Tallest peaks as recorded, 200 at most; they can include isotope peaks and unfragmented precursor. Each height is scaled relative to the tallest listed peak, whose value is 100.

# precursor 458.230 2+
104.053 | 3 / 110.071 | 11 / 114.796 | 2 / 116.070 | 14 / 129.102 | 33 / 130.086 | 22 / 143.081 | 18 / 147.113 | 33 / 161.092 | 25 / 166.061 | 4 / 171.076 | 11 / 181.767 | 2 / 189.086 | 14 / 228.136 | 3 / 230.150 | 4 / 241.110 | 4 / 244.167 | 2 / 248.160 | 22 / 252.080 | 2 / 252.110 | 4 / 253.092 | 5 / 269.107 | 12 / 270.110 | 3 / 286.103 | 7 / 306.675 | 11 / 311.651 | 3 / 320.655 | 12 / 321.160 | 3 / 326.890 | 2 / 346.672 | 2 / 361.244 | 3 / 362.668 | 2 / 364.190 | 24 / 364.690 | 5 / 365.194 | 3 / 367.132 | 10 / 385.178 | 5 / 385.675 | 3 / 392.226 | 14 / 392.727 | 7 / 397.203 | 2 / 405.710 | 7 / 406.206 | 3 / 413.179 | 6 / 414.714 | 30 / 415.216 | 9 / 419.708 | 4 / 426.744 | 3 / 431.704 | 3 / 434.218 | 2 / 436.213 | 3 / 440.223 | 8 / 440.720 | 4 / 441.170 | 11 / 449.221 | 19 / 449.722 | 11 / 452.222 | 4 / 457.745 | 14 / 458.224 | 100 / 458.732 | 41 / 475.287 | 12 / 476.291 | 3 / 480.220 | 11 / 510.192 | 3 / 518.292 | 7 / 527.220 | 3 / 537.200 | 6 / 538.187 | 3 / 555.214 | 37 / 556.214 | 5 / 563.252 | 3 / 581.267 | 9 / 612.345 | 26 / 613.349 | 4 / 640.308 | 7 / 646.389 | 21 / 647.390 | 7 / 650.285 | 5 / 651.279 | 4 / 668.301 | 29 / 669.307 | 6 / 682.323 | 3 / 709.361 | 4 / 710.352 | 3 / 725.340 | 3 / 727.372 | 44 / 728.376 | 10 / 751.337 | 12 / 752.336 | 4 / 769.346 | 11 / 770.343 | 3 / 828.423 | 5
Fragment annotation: 147.11: y1; 248.16: y2; 361.24: y3; 475.29: y4; 612.35: y5; 306.68: y5^2; 727.37: y6; 364.19: y6^2; 828.42: y7; 414.71: y7^2; 189.09: b2; 441.17: b4; 555.21: b5; 668.30: b6; 769.35: b7; 385.18: b7^2; 129.10: y1-H2O; 130.09: y1-NH3; 230.15: y2-H2O; 709.36: y6-H2O; 710.35: y6-NH3; 405.71: y7-H2O^2; 171.08: b2-H2O; 286.10: b3-H2O; 537.20: b5-H2O; 538.19: b5-NH3; 269.11: b5-H2O^2; 650.29: b6-H2O; 751.34: b7-H2O; 161.09: a2; 413.18: a4; 527.22: a5; 640.31: a6; 449.22: p-H2O^2; 228.14: int. NI; 252.11: int. HN; 253.09: int. DH; 365.19: int. HNI; 480.22: int. DHNI; 110.07: immonium H; 364.69: y6^2+i; 415.22: y7^2+i; 449.72: p-H2O^2+i; 476.29: y4+i; 556.21: b5+i; 613.35: y5+i; 669.31: b6+i; 728.38: y6+i; 752.34: b7-H2O+i; 770.34: b7+i
Likeliest peptide: STDHNITK
Posterior probability: 99%
Chemical formula: C37H62N12O15; Calculated monoisotopic mass: 914.4458 Da; Matched intensity: 62%

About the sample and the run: Sample from Akkermansia muciniphila ATCC BAA-835. Experimental condition: strain: MucT (ATCC BAA-835); material: cells; medium: basal medium; treatment: vehicle control; time: 21 h. Proteins were cut into peptides with trypsin. Instrument = Orbitrap Exploris 480; fragmentation = HCD.